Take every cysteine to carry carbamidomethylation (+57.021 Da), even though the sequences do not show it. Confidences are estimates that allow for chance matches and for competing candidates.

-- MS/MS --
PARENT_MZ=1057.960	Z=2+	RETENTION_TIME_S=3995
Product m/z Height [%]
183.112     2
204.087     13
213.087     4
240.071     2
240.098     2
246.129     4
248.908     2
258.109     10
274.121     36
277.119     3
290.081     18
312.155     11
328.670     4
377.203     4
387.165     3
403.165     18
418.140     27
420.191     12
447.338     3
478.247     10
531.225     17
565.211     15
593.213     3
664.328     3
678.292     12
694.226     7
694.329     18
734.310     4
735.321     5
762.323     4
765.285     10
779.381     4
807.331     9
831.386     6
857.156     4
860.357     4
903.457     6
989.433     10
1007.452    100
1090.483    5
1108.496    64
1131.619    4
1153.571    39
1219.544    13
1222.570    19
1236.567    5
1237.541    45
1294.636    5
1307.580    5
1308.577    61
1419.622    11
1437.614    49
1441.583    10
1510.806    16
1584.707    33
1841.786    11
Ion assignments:
- y3 +TQ[Deamidated]K, 377.203
- y4 +T, 478.247
- y6 +SE, 694.329
- y9 +PTD, 1007.452
- y10 +T, 1108.496
- y11 +E, 1237.541
- y12 +A, 1308.577
- y13 +E, 1437.614
- y14 +F, 1584.707
- y16 +EQ, 1841.786
- b2 +IC, 274.121
- b3 +E, 403.165
- b4 +Q, 531.225
- b5 +F, 678.292
- b6 +E, 807.331
- y9-H2O, 989.433
- y10-H2O, 1090.483
- y11-H2O, 1219.544
- y13-H2O, 1419.622
- b7-H2O, 860.357
- a2, 246.129
- internal-EQ-H2O, 240.098
- internal-EQ, 258.109
- internal-FE, 277.119
- internal-CE, 290.081
- internal-CEQ, 418.140
Matches:
  ICEQFEAETPTDSETTQ[Deamidated]K (prob. 99%)
Modified residues: deamidation on Q17
Elemental formula: C87H135N21O38S
Theoretical neutral mass: 2113.8998 Da
Explained intensity: 72%
Protein: Peroxisomal biogenesis factor 19 (PEX19, P40855)
Location: 228-245
Species: Homo sapiens
Neutral mass: 2113.905 Da

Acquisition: The sample was obtained from Homo sapiens. Recorded for this sample: run type: fraction series; material: cell lysate tryptic digest; method: 2D SCX-RP UHPLC-MS/MS, long gradients; fraction: SCX 10 mM salt step. Proteolysis: trypsin. The fragmentation method was HCD.